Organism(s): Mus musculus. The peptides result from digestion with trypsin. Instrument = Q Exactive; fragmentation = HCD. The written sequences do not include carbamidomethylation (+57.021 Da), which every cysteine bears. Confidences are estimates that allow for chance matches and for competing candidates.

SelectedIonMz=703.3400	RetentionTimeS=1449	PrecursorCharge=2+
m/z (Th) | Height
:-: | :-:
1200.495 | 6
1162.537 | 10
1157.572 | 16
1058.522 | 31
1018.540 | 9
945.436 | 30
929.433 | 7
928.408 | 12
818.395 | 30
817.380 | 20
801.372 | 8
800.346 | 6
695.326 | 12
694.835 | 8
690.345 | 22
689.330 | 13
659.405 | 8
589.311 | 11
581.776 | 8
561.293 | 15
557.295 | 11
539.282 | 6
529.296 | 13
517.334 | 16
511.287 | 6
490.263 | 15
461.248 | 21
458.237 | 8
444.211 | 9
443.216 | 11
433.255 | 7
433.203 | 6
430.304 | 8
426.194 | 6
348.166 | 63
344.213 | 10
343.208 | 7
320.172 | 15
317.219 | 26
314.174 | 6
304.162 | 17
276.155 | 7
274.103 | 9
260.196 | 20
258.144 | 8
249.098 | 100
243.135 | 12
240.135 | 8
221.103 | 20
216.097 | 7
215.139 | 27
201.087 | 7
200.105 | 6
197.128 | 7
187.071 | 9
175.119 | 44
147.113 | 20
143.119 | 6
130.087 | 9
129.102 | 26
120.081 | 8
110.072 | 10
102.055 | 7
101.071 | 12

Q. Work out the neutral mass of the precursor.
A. The value is 1404.665 Da, the product of (m/z − 1.00728) and 2.

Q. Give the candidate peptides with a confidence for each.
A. {"[Gln->pyro-Glu]-QHVLQQQQEER": "probable, 90%"}

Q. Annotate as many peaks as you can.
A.
101.07 → Imm-Q
102.06 → Imm-E
110.07 → Imm-H
175.12 → y1
221.10 → a2
249.10 → b2
304.16 → y2
320.17 → a3
348.17 → b3
433.20 → y3
433.26 → a4
461.25 → b4
589.31 → b5
689.33 → y5
694.84 → precursor-NH3++
800.35 → y6-NH3
817.38 → y6
928.41 → y7-NH3
945.44 → y7
1058.52 → y8

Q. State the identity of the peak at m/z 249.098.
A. The ion b2 gives the peak at m/z 249.098; it corresponds to the first 2 residues (QH), charge 1+.

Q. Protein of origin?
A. Protein bassoon (Bsn, O88737), residues 2432 to 2442.